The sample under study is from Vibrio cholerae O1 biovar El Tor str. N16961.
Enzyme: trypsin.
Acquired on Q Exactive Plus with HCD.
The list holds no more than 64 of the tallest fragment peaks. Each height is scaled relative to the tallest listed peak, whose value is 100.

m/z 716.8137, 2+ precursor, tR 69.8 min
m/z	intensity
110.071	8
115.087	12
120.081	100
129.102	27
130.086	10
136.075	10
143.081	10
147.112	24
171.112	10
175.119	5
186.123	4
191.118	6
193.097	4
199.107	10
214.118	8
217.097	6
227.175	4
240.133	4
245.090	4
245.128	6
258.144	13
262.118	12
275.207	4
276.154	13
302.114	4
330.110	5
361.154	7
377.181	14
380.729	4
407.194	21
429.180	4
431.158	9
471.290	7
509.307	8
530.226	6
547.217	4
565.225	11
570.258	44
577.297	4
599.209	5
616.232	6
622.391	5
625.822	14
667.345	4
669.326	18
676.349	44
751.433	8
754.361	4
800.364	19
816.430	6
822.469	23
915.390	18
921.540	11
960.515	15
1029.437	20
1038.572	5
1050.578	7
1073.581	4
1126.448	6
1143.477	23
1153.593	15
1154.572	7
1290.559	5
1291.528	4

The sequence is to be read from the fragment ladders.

Precursor neutral mass is 1431.613 Da (m/z 716.8137, charge state 2+).

y ladder as read from the C-terminus, with water plus a proton (19.018) as the base:
y1 147.112: +128.094 = K
y2 276.154: +129.042 = E
y3 407.194: +131.040 = M
y4 570.258: +163.064 = Y
y5 669.326: +99.068 = V
y6 800.364: +131.038 = M
y7 915.390: +115.026 = D
y8 1029.437: +114.047 = N
y9 1143.477: +114.040 = N
Final y -> MH+: 289.14 = an unread stretch

These steps get as far as [289.14]NNDMVYMEK, leaving the gaps open.

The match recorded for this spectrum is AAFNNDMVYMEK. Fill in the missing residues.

289.14: AAF, 289.143 by calculation
Its calculated mass is 1431.616 Da, and the precursor gives 1431.613.

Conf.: very strong, 99%
Peak labels:
m/z 120.081: F immonium
m/z 570.258: y4
m/z 129.102: y1-H2O
m/z 147.112: y1
m/z 1143.477: y9
m/z 407.194: y3
m/z 1029.437: y8
m/z 800.364: y6
m/z 915.390: y7
m/z 669.326: y5
m/z 258.144: y2-H2O
m/z 276.154: y2
m/z 262.118: int(FN)
m/z 115.087: a2
m/z 143.081: b2
m/z 136.075: Y immonium
m/z 130.086: y1-NH3
m/z 1126.448: y9-NH3
m/z 616.232: b6-NH3